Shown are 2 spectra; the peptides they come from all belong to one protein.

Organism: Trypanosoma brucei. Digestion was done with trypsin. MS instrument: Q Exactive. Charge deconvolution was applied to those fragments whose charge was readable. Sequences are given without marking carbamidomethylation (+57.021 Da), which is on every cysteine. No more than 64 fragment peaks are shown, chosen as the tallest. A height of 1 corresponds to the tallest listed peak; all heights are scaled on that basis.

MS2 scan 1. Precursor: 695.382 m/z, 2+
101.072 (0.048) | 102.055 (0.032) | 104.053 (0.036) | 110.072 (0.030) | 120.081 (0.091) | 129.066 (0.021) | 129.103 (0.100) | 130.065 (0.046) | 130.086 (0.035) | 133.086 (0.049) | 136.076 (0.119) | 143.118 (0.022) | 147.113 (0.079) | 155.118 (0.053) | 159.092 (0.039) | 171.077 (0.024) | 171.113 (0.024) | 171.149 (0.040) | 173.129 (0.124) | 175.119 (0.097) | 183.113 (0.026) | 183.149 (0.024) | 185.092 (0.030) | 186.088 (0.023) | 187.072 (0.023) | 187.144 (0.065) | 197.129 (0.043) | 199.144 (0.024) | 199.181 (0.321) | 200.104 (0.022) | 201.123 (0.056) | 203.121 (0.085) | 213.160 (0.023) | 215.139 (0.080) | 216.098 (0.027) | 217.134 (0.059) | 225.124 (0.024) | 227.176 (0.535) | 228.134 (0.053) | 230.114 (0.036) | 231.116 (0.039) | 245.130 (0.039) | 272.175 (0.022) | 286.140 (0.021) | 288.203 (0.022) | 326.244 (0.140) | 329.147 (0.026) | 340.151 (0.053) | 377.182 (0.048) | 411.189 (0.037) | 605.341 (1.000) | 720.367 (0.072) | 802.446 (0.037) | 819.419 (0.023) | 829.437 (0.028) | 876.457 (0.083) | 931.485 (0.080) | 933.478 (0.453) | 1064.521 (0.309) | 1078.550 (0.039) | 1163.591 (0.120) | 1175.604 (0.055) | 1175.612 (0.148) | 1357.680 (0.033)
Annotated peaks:
ion	m/z
y5+	605.34
b2+	227.18
y9+	933.48
a2+	199.18
y10+	1064.52
b3+	326.24
y11+	1163.59
imm(Y)	136.08
y1+	175.12
internal VM-CO	203.12
y8+	876.46
y6+	720.37
internal VM	231.12
imm(M)	104.05
internal GGVD	329.15
internal LV	213.16
y2+	288.20
ID: LLVMGGVDPGYLR [firm]

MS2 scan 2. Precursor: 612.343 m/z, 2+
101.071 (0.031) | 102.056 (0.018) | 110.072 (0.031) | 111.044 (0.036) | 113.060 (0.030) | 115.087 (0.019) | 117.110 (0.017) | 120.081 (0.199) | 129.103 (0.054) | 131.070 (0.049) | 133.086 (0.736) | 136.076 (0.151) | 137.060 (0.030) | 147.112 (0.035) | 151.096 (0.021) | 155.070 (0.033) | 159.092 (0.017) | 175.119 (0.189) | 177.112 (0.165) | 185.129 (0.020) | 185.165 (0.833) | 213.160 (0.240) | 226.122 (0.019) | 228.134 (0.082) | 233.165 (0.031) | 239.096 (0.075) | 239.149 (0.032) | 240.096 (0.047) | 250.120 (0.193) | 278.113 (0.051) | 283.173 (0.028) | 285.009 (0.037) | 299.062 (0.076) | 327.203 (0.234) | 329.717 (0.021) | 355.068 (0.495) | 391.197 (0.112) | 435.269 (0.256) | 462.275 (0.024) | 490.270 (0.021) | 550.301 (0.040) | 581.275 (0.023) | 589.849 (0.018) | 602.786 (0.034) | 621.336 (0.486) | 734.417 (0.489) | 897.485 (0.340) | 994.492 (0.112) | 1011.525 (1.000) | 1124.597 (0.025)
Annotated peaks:
ion	m/z
y8+	1011.53
a2+	185.17
y6+	734.42
y5+	621.34
y7+	897.49
y3+	435.27
b2+	213.16
b3+	327.20
imm(F)	120.08
internal NY-CO	250.12
y1+	175.12
imm(Y)	136.08
internal INY	391.20
y8-NH3+	994.49
internal IN	228.13
internal NY	278.11
y4+	550.30
y9+	1124.60
b4+	490.27
internal IA	185.13
ID: VINYIADFLR [firm]

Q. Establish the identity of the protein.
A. Nucleoside-diphosphate kinase (Tb10.6k15.3460, Q38AP0).